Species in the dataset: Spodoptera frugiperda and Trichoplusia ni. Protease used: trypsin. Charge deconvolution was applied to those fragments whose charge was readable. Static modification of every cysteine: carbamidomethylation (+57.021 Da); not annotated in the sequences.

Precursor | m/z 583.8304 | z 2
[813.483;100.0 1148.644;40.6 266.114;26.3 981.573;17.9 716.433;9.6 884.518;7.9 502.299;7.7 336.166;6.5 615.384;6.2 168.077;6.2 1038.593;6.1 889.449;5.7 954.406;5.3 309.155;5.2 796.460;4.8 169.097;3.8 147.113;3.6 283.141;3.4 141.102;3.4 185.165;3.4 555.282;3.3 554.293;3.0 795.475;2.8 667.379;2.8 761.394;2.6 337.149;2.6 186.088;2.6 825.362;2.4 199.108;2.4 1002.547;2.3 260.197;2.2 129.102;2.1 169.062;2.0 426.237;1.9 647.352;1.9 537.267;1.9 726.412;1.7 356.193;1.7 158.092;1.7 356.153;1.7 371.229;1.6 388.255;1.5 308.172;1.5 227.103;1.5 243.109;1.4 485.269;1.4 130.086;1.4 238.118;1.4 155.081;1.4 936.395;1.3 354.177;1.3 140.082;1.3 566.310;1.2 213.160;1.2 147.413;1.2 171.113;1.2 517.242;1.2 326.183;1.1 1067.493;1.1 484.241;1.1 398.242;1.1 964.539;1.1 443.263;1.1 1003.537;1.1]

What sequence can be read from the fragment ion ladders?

The precursor, m/z 583.8304 with charge state 2+, has neutral mass 1165.646 Da.

From a start of water plus a proton (19.018), the y ions read from the C-terminal end:
y1 147.113: +128.095 = K
y2 260.197: +113.084 = L/I
y3 388.255: +128.058 = Q
y4 502.299: +114.044 = N
y5 615.384: +113.085 = L/I
y6 716.433: +101.049 = T
y7 813.483: +97.050 = P
y8 884.518: +71.035 = A
y9 981.573: +97.055 = P
y10 1038.593: +57.020 = G
Remaining mass between the last y ion and MH+: 128.06 = Q

Starting from a proton (1.007), the b series reads from the N-terminus:
b2 186.088: +185.081 = perhaps A + N, or G + Q (order unknown)
b3 283.141: +97.053 = P
b4 354.177: +71.036 = A

Assigned peptide QGPAPTINQLK, theoretical mass 1165.646 Da. The steps do not tell L from I, so the letters chosen there are not shown by the ladders.

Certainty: 99%
Marked peaks: 147.113: y1 +K, 260.197: y2 +L, 388.255: y3 +Q, 502.299: y4 +N, 615.384: y5 +I, 716.433: y6 +T, 813.483: y7 +P, 884.518: y8 +A, 981.573: y9 +P, 1038.593: y10 +G, 186.088: b2 +QG, 283.141: b3 +P, 354.177: b4 +A, 129.102: y1-H2O, 130.086: y1-NH3, 371.229: y3-NH3, 485.269: y4-NH3, 795.475: y7-H2O, 796.460: y7-NH3, 398.242: y7-H2O²⁺, 964.539: y9-NH3, 168.077: b2-H2O, 169.062: b2-NH3, 266.114: b3-NH3, 336.166: b4-H2O, 337.149: b4-NH3, 647.352: b7-H2O, 761.394: b8-H2O, 889.449: b9-H2O, 1002.547: b10-H2O, 158.092: a2, 326.183: a4, 141.102: internal PA-CO, 155.081: internal GP, 169.097: internal PA, 171.113: internal PT-CO, 199.108: internal PT, 243.109: internal NQ, 356.193: internal INQ, 426.237: internal PTIN, 554.293: internal PTINQ, 667.379: internal PTINQL